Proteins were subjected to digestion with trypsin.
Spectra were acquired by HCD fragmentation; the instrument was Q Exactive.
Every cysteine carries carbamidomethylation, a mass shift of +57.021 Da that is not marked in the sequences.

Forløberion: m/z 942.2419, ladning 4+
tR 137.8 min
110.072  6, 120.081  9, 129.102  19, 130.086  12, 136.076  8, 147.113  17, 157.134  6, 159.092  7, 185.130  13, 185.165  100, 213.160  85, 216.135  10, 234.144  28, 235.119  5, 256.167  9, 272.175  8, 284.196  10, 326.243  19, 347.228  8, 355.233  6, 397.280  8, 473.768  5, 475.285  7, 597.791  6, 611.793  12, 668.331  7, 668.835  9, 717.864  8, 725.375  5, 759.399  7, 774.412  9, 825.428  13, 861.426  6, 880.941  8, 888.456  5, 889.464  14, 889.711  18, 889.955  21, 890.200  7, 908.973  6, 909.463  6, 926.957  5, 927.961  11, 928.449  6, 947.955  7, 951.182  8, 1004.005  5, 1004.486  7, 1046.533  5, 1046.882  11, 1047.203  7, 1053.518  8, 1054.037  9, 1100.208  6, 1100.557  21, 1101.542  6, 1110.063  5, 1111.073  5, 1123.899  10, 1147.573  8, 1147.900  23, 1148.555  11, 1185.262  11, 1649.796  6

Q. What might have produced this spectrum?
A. LVLAACTWQ[+0.9840]RPHIIVLDEPTNYLDRDSLGALSK
Confidence in the match: 0.85
Other possibilities: none found

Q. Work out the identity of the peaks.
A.
185.165 → a(2)+
213.160 → b(2)+
234.144 → y(2)+
1147.900 → y(30)+++ iso1
889.955 → y(16)++
326.243 → b(3)+
129.102 → y(1)-H2O+
147.113 → y(1)+
825.428 → y(15)++
185.130 → internal-LA
130.086 → y(1)-NH3+
1046.882 → y(27)+++
1185.262 → y(31)+++
284.196 → internal-VLA
216.135 → y(2)-H2O+
1123.899 → y(29)+++
774.412 → b(13)++
256.167 → internal-LAA
717.864 → b(12)++
951.182 → y(25)+++
347.228 → y(3)+
136.076 → immonium Y
880.941 → y(16)-H2O++
1147.573 → y(30)+++
397.280 → b(4)+
475.285 → y(5)+
159.092 → immonium W
355.233 → internal-VLAA
1100.208 → y(28)+++
110.072 → immonium H
157.134 → internal-LA-CO
473.768 → y(9)++
235.119 → internal-PH
1110.063 → y(20)++
1004.005 → y(18)++

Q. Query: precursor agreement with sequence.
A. That is an error of -4.6 ppm, since the calculated m/z is 942.2463.

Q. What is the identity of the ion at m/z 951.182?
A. The signal at m/z 951.182 is annotated y(25)+++: the last 25 residues (QRPHIIVLDEPTNYLDRDSLGALSK), charge 3+.